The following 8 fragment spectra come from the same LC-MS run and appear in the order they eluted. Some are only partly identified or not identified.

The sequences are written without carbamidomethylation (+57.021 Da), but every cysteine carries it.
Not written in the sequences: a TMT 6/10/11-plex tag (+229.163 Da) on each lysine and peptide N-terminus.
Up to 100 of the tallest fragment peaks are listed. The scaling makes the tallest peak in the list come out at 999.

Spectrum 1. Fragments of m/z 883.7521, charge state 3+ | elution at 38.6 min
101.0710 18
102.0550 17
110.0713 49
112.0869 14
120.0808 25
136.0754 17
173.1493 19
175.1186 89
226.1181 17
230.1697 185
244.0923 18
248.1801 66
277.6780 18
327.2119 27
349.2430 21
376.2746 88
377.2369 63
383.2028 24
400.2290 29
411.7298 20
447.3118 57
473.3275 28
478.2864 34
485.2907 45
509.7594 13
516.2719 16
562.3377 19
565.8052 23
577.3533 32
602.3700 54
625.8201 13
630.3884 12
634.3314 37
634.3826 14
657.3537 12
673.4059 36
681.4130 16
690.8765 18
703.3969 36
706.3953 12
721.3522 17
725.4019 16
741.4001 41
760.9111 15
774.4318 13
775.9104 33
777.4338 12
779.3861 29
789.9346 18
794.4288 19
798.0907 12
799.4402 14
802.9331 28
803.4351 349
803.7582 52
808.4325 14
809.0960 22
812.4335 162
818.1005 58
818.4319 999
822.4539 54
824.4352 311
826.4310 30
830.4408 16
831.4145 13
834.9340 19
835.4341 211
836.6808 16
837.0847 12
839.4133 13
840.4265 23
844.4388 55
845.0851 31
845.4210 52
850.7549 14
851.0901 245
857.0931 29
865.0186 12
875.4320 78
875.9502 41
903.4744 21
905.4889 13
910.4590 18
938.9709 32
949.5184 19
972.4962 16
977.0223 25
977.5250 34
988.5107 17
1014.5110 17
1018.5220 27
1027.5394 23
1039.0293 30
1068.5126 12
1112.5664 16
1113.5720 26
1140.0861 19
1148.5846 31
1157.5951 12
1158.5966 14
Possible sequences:
1. FTVGS[+79.9663]AES[+79.9663]TLHVRPGGYTPQR, probability 95%
Fragment assignments: 101.0710 [imm Q], 102.0550 [imm E], 110.0713 [imm H], 112.0869 [imm R-NH3], 120.0808 [imm F], 136.0754 [imm Y], 175.1186 [y1], 230.1697 [cleaved tag], 349.2430 [a1], 377.2369 [b1], 383.2028 [y3-NH3], 400.2290 [y3], 478.2864 [b2], 516.2719 [y9++], 565.8052 [y10++], 577.3533 [b3], 625.8201 [y11-NH3++], 634.3314 [y11++], 690.8765 [y12++], 703.3969 [b5-H3PO4], 741.4001 [y13++], 774.4318 [b6-H3PO4], 775.9104 [y14-H3PO4++], 840.4265 [y15-H3PO4++], 851.0901 [precursor-H3PO4+++], 875.4320 [y8], 875.9502 [y16-H3PO4++], 903.4744 [b7-H3PO4], 1014.5110 [y9-NH3], 1113.5720 [y10-NH3]

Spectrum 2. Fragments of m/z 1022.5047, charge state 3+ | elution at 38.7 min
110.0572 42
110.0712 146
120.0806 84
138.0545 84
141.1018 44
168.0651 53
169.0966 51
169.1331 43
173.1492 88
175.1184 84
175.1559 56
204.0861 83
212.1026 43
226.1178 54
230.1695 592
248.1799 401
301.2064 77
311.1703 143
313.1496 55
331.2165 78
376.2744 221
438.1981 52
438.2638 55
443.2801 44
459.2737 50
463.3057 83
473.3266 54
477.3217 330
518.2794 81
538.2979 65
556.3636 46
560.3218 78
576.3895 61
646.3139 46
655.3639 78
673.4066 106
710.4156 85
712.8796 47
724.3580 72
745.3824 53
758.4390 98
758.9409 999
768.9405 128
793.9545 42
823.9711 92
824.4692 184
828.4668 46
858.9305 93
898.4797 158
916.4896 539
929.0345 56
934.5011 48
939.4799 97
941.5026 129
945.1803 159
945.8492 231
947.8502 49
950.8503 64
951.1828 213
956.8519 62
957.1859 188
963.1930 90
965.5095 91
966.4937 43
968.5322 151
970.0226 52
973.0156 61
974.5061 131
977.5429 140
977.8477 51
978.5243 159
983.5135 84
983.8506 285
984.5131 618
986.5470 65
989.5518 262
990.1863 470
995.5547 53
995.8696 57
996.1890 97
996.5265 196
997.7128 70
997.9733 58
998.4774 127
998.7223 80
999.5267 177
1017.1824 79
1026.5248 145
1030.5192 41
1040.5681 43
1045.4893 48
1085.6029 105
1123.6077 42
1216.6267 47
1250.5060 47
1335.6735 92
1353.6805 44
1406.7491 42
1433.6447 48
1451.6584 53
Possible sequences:
1. TQTLSSS[+79.9663]PPSSS[+79.9663]PPKLMEDTK, probability 40%
2. TQTLSSS[+79.9663]PPS[+79.9663]SSPPKLMEDTK, probability 15%
3. TQTLS[+79.9663]SSPPSSS[+79.9663]PPKLMEDTK, probability 10%
4. TQTLSSS[+79.9663]PPSS[+79.9663]SPPKLMEDTK, probability 10%
5. anything else, probability 25%
The fragments leave the site open.
Fragment assignments (first sequence): 230.1695 [cleaved tag], 331.2165 [b1], 376.2744 [y1], 459.2737 [b2], 477.3217 [y2], 560.3218 [b3], 673.4066 [b4], 710.4156 [y8++], 758.9409 [y9++], 916.4896 [b7-H3PO4], 965.5095 [y6], 977.5429 [y14-H3PO4++], 1026.5248 [y14++], 1451.6584 [b12-H3PO4]

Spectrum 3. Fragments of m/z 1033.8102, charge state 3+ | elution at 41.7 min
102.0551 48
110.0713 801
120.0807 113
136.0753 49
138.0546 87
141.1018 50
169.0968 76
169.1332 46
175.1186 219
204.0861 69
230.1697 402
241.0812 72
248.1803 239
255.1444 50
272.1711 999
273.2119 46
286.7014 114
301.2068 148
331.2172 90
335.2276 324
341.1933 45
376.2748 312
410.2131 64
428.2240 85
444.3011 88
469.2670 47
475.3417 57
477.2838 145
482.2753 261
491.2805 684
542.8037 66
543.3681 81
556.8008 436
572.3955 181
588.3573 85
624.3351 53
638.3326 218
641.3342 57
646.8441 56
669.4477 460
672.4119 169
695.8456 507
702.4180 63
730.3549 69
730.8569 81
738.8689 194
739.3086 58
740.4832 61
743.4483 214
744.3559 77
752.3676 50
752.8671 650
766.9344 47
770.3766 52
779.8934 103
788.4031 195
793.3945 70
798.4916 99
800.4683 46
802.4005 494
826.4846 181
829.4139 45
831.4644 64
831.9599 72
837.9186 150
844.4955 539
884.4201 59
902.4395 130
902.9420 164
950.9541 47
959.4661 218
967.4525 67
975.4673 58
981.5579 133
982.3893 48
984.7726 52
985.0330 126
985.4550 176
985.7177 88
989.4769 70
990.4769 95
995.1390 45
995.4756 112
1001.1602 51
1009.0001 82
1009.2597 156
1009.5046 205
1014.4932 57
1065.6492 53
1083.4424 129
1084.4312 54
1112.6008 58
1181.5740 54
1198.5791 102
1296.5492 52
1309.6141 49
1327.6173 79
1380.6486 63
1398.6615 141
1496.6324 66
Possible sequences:
1. TIVEATHMYDNVAENVTNENVSS[+79.9663]PR, probability 95%
Fragment assignments: 102.0551 [imm E], 110.0713 [imm H], 136.0753 [imm Y], 175.1186 [y1], 230.1697 [cleaved tag], 255.1444 [y2-NH3], 272.1711 [y2], 331.2172 [b1], 341.1933 [y3-H3PO4], 428.2240 [y4-H3PO4], 444.3011 [b2], 482.2753 [b7-H2O++], 491.2805 [b7++], 543.3681 [b3], 556.8008 [b8++], 638.3326 [b9++], 641.3342 [y6-H3PO4], 672.4119 [b4], 695.8456 [b10++], 739.3086 [y6], 743.4483 [b5], 744.3559 [b11-NH3++], 752.8671 [b11++], 770.3766 [y7-H3PO4], 793.3945 [b12-H2O++], 802.4005 [b12++], 826.4846 [b6-H2O], 829.4139 [b13-NH3++], 837.9186 [b13++], 844.4955 [b6], 884.4201 [y8-H3PO4], 902.4395 [b14++], 902.9420 [b14++ isotope], 950.9541 [b15-NH3++], 959.4661 [b15++], 981.5579 [b7], 982.3893 [y8], 1001.1602 [precursor-H3PO4+++], 1009.0001 [b16++], 1083.4424 [y9], 1112.6008 [b8], 1198.5791 [y11-H3PO4], 1296.5492 [y11], 1327.6173 [y12-H3PO4], 1398.6615 [y13-H3PO4], 1496.6324 [y13]

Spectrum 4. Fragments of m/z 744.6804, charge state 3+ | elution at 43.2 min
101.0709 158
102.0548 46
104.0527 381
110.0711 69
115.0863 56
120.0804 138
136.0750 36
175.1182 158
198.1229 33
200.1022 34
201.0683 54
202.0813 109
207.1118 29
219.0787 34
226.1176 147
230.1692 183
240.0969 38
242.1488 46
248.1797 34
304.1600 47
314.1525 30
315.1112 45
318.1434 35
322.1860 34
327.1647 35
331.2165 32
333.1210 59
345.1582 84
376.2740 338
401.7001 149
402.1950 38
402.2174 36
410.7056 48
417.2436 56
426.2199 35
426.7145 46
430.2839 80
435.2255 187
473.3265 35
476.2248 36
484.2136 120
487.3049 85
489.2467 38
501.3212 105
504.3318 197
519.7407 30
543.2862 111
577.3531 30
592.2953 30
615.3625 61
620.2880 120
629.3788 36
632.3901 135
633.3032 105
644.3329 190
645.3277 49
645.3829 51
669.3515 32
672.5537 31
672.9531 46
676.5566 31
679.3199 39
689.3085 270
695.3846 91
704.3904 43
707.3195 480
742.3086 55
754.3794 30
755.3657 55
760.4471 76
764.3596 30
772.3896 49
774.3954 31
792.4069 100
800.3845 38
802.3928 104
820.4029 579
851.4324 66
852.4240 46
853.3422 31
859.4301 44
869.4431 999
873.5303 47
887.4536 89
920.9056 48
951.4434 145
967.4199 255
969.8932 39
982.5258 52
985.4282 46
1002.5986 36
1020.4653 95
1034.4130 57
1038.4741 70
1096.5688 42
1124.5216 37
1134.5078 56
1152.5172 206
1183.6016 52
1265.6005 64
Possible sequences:
1. GDSMSIMSNLPQTGS[+79.9663]LER, probability 95%
Fragment assignments: 101.0709 [imm Q], 102.0548 [imm E], 104.0527 [imm M], 175.1182 [y1], 198.1229 [internal-PQ-CO], 201.0683 [internal-SM-H2O], 202.0813 [internal-SN], 219.0787 [internal-SM], 226.1176 [internal-PQ], 230.1692 [cleaved tag], 304.1600 [y2], 315.1112 [internal-MSN-H2O], 327.1647 [internal-PQT], 333.1210 [internal-MSN], 402.2174 [b2], 417.2436 [y3], 435.2255 [y8-H3PO4++], 484.2136 [y8++], 489.2467 [b3], 543.2862 [y5-H3PO4], 592.2953 [a4], 620.2880 [b4], 644.3329 [y6-H3PO4], 679.3199 [a5], 689.3085 [b5-H2O], 707.3195 [b5], 742.3086 [y6], 772.3896 [y7-H3PO4], 792.4069 [a6], 802.3928 [b6-H2O], 820.4029 [b6], 853.3422 [y7-NH3], 869.4431 [y8-H3PO4], 951.4434 [b7], 967.4199 [y8], 982.5258 [y9-H3PO4], 1020.4653 [b8-H2O], 1038.4741 [b8], 1096.5688 [y10-H3PO4], 1124.5216 [a9], 1134.5078 [b9-H2O], 1152.5172 [b9], 1183.6016 [y11-H3PO4], 1265.6005 [b10]

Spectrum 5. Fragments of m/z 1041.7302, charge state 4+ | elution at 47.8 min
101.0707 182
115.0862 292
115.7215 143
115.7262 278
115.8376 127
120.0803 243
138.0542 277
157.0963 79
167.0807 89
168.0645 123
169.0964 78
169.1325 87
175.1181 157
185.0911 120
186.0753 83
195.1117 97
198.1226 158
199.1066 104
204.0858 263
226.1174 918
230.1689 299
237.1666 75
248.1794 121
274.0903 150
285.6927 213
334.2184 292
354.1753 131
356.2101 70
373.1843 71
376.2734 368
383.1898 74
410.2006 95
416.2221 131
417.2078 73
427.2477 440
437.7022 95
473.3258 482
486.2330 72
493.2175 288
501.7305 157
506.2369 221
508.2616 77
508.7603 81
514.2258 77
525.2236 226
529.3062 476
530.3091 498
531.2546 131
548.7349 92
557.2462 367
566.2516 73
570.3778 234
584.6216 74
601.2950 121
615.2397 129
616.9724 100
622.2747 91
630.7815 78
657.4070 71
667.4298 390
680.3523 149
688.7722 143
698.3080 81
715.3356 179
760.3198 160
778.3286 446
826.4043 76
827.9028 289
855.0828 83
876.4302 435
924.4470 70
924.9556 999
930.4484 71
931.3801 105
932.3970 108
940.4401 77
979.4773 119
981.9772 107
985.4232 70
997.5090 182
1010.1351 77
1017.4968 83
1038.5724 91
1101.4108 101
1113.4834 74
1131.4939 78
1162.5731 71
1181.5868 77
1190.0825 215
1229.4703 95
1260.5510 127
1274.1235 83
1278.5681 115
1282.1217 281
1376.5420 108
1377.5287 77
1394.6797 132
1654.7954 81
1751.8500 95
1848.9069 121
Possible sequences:
1. GS[+79.9663]APSS[+79.9663]PQQFPQPSPTFANPPPPGKDFYDEMAR, probability 80%
2. GS[+79.9663]APS[+79.9663]SPQQFPQPSPTFANPPPPGKDFYDEMAR, probability 20%
The fragments leave the site open.
Fragment assignments (first sequence): 101.0707 [imm Q], 120.0803 [imm F], 175.1181 [y1], 230.1689 [cleaved tag], 354.1753 [internal-PQQ], 356.2101 [b2-H3PO4], 373.1843 [internal-QFP], 383.1898 [internal-PSPT], 410.2006 [internal-PQPS], 417.2078 [internal-PTFA], 427.2477 [b3-H3PO4], 506.2369 [y4], 525.2236 [b3], 530.3091 [internal-GKD], 531.2546 [internal-PTFAN], 584.6216 [y13+++], 601.2950 [internal-PSPTFA], 616.9724 [y14+++], 622.2747 [b4], 778.3286 [b6-H3PO4], 827.9028 [y12++], 855.0828 [y21+++], 876.4302 [y13++], 924.9556 [y14++], 981.9772 [y15++], 1017.4968 [y16++], 1101.4108 [b8], 1131.4939 [b9-H3PO4], 1190.0825 [y19++], 1229.4703 [b9], 1278.5681 [b10-H3PO4], 1282.1217 [y21++], 1376.5420 [b10], 1394.6797 [y23++], 1654.7954 [y12], 1751.8500 [y13], 1848.9069 [y14]

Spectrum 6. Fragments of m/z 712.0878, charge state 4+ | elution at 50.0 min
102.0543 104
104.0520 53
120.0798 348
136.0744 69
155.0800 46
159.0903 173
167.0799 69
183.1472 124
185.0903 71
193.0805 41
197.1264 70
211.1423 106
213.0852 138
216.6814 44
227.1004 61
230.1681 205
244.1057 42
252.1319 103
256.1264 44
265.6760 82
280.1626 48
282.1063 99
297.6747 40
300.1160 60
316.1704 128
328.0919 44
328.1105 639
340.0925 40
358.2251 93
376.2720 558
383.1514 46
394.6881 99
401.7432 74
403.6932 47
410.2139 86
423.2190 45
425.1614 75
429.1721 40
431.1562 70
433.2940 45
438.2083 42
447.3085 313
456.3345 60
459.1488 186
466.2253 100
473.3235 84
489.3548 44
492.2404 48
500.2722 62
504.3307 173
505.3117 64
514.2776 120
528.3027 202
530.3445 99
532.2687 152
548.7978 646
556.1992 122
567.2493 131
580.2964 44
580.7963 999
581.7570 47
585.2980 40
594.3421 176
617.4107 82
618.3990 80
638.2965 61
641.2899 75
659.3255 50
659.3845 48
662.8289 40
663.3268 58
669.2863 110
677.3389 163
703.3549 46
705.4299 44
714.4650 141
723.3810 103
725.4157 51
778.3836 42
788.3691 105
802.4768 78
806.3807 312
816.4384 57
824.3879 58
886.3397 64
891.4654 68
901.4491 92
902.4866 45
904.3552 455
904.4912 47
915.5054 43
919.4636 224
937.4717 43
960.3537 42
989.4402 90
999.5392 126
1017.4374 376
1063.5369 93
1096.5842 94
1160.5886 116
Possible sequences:
1. QS[+79.9663]SYEIPDDMPLPPGWEM[+15.9949]AK, probability 55%
2. QSS[+79.9663]YEIPDDMPLPPGWEM[+15.9949]AK, probability 45%
The fragments leave the site open.
Fragment assignments (first sequence): 102.0543 [imm E], 104.0520 [imm M], 136.0744 [imm Y], 159.0903 [imm W], 230.1681 [cleaved tag], 252.1319 [internal-PPG], 265.6760 [y3-CH4SO++], 297.6747 [y3++], 328.1105 [internal-PDD], 358.2251 [b1], 376.2720 [y1], 438.2083 [internal-PPGW], 447.3085 [y2], 459.1488 [internal-PDDM], 500.2722 [y7-CH4SO++], 514.2776 [b3-H3PO4], 530.3445 [y3-CH4SO], 532.2687 [y7++], 548.7978 [y8-CH4SO++], 556.1992 [internal-PDDMP], 567.2493 [internal-PPGWE], 580.7963 [y8++], 594.3421 [y3], 659.3845 [y4-CH4SO], 669.2863 [internal-PDDMPL], 677.3389 [b4-H3PO4], 723.3810 [y4], 806.3807 [b5-H3PO4], 886.3397 [b5-H2O], 902.4866 [y6-CH4SO], 904.3552 [b5], 919.4636 [b6-H3PO4], 989.4402 [a6], 999.5392 [y7-CH4SO], 1017.4374 [b6], 1063.5369 [y7], 1096.5842 [y8-CH4SO], 1160.5886 [y8]

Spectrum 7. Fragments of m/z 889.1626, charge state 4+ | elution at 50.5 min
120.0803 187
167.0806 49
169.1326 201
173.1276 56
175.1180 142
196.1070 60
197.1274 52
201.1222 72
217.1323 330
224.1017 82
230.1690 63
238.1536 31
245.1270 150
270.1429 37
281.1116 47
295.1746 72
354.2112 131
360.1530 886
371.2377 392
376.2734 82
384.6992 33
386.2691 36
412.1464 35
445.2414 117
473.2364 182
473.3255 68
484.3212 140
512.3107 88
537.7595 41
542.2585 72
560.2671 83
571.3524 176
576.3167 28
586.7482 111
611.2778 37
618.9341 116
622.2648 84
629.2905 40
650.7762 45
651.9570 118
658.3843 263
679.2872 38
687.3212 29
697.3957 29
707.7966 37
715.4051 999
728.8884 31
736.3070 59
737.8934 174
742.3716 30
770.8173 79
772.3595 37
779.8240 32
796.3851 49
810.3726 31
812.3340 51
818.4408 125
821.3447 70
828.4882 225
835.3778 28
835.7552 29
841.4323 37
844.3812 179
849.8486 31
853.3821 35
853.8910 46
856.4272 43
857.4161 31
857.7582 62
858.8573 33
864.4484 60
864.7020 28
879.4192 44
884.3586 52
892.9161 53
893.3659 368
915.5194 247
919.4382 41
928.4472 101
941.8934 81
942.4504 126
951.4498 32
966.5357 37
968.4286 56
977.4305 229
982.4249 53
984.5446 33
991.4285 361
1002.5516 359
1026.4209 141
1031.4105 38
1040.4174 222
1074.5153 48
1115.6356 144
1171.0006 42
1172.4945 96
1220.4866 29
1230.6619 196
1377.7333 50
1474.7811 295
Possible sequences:
1. RGS[+79.9663]SVTCDAGGGGSTGS[+79.9663]PVPFDLSSIGSSLPVR, probability 25%
2. RGS[+79.9663]SVTCDAGGGGSTGS[+79.9663]PVPFDLSSLGSSLPVR, probability 25%
3. RGS[+79.9663]SVTCDAGGGGS[+79.9663]TGSPVPFDLSSIGSSLPVR, probability 15%
4. RGSS[+79.9663]VTCDAGGGGSTGS[+79.9663]PVPFDLSSIGSSLPVR, probability 10%
5. anything else, probability 25%
Fragment assignments (first sequence): 120.0803 [imm F], 169.1326 [internal-PV-CO], 173.1276 [internal-VT-CO], 175.1180 [y1], 197.1274 [internal-PV], 201.1222 [internal-VT], 217.1323 [internal-PF-CO], 230.1690 [cleaved tag], 245.1270 [internal-PF], 354.2112 [y3-NH3], 360.1530 [internal-PFD], 371.2377 [y3], 386.2691 [b1], 473.2364 [internal-PFDL], 484.3212 [y4], 512.3107 [b3-H3PO4], 537.7595 [b8-H3PO4++], 560.2671 [internal-PFDLS], 571.3524 [y5], 586.7482 [b8++], 622.2648 [b9++], 650.7762 [b10++], 658.3843 [y6], 679.2872 [b11++], 687.3212 [b13-H3PO4++], 697.3957 [y7-H2O], 707.7966 [b12++], 715.4051 [y7], 728.8884 [y14-H2O++], 736.3070 [b13++], 737.8934 [y14++], 770.8173 [b14-H2O++], 779.8240 [b14++], 796.3851 [b5], 821.3447 [b15-H2O++], 828.4882 [y8], 849.8486 [b16-H2O++], 858.8573 [b16++], 879.4192 [b6-H2O], 893.3659 [b17-H3PO4++], 915.5194 [y9], 941.8934 [b18-H3PO4++], 984.5446 [y10-H2O], 991.4285 [b19-H3PO4++], 1002.5516 [y10], 1031.4105 [b19-H2O++], 1040.4174 [b19++], 1074.5153 [b8-H3PO4], 1115.6356 [y11], 1171.0006 [b22-H3PO4++], 1172.4945 [b8], 1230.6619 [y12], 1377.7333 [y13], 1474.7811 [y14]

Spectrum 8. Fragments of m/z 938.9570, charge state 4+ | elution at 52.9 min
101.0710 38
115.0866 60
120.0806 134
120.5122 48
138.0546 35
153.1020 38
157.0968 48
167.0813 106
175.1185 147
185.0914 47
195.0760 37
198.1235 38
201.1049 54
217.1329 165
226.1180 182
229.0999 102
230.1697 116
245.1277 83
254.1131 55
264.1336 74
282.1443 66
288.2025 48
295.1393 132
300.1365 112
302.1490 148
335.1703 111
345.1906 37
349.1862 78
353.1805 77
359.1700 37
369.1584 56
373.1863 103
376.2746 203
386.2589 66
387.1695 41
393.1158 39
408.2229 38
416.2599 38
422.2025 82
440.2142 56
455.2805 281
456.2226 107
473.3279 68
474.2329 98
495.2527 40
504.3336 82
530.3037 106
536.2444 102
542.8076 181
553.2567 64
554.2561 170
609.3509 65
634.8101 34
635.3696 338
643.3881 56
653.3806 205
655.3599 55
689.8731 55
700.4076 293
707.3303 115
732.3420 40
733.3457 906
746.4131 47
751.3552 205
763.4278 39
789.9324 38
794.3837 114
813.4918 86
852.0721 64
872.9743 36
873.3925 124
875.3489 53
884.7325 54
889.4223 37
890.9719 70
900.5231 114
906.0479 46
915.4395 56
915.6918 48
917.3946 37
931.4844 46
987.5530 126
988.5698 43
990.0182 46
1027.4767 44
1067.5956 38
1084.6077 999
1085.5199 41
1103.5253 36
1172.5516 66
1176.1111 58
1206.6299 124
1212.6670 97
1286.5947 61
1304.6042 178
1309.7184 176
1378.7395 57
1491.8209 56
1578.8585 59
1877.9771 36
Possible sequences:
1. GVS[+79.9663]PTPPSASNPFGATPMASIS[+79.9663]PQPSSLGLNQLR, probability 99%
Fragment assignments: 101.0710 [imm Q], 120.0806 [imm F], 157.0968 [internal-PS-CO], 167.0813 [internal-PS-H2O], 175.1185 [y1], 185.0914 [internal-PS], 198.1235 [internal-PQ-CO], 201.1049 [internal-PM-CO], 217.1329 [internal-PF-CO], 226.1180 [internal-PQ], 229.0999 [internal-PM], 230.1697 [cleaved tag], 245.1277 [internal-PF], 264.1336 [internal-PPS-H2O], 282.1443 [internal-PPS], 288.2025 [y2], 300.1365 [internal-PMA], 302.1490 [internal-PFG], 353.1805 [internal-PPSA], 359.1700 [internal-NPF], 373.1863 [internal-PFGA], 386.2589 [b2], 387.1695 [internal-PMAS], 393.1158 [internal-S[+79.9663]PQ], 416.2599 [y3], 440.2142 [internal-PPSAS], 455.2805 [b3-H3PO4], 474.2329 [internal-PFGAT], 530.3037 [y4], 542.8076 [y10++], 553.2567 [b3], 554.2561 [internal-PPSASN], 643.3881 [y5], 653.3806 [b5-H3PO4], 655.3599 [y12++], 689.8731 [y13-H3PO4++], 700.4076 [y6], 733.3457 [b5-H2O], 746.4131 [y14-H3PO4++], 751.3552 [b5], 789.9324 [y15-H3PO4++], 813.4918 [y7], 890.9719 [y17-H3PO4++], 900.5231 [y8], 987.5530 [y9], 990.0182 [y19-H3PO4++], 1084.6077 [y10], 1085.5199 [b9-H2O], 1103.5253 [b9], 1172.5516 [b10-H2O], 1176.1111 [y23-H3PO4++], 1206.6299 [b11-H3PO4], 1212.6670 [y11], 1286.5947 [b11-H2O], 1304.6042 [b11], 1309.7184 [y12], 1378.7395 [y13-H3PO4], 1491.8209 [y14-H3PO4], 1578.8585 [y15-H3PO4], 1877.9771 [y18-H3PO4]

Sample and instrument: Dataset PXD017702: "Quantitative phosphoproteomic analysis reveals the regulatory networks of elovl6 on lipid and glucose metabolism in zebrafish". This one is from Danio rerio. Recorded for this sample: material: liver; extract: IMAC phosphopeptide enrichment; tmt mix: wild type and elovl6 knockout livers. Peptides were produced with trypsin as the protease. Run on Q Exactive Plus, fragmented with HCD.